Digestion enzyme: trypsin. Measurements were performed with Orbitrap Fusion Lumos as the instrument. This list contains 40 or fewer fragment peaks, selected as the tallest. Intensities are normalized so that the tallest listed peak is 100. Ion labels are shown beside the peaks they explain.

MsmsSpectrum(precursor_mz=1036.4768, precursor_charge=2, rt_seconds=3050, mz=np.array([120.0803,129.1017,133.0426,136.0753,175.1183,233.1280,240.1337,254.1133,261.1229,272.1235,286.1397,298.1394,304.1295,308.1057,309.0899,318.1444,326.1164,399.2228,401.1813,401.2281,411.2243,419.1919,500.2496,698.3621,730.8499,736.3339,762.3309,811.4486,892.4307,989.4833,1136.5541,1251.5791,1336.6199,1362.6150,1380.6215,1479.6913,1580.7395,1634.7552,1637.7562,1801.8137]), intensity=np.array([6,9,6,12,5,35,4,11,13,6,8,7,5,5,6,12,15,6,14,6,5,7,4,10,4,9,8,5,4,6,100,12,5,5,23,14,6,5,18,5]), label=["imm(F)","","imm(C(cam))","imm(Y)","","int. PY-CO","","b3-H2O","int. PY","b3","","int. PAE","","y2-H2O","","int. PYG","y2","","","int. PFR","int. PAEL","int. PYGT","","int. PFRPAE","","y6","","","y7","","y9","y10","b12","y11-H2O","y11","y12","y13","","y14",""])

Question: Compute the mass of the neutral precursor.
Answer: M = (m/z − 1.00728) × 2 = 2070.939 Da.

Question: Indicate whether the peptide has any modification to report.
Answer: Yes. Present: carbamidomethylation on C17.

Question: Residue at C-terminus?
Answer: Phenylalanine, F.

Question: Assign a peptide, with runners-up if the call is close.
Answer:
  SSPYGTVEDPFRPAELC[+57.0215]F	firm, 99%